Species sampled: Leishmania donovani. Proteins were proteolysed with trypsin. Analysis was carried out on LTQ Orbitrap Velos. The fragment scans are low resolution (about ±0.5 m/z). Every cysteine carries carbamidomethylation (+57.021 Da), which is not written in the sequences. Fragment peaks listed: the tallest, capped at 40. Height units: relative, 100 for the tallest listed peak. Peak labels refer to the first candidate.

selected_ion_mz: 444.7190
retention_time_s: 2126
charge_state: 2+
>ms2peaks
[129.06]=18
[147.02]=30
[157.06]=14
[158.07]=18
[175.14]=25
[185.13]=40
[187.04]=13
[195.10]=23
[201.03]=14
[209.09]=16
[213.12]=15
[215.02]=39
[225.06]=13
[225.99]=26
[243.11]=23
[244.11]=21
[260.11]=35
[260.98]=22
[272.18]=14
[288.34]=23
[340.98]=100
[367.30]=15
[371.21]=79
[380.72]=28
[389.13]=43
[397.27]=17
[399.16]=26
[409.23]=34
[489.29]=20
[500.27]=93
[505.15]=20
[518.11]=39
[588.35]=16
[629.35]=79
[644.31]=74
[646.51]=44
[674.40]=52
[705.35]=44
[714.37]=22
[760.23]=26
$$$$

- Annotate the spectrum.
  y1 at 175.14; y3 at 371.21; y4 at 500.27; y5 at 629.35; y6 at 760.23; y6(2+) at 380.72; b2 at 129.06; b3 at 260.11; b4 at 389.13; b5 at 518.11; b7 at 714.37; y1-H2O at 157.06; y1-NH3 at 158.07

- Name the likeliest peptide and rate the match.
  GAMEEPVR
Match confidence: 0.99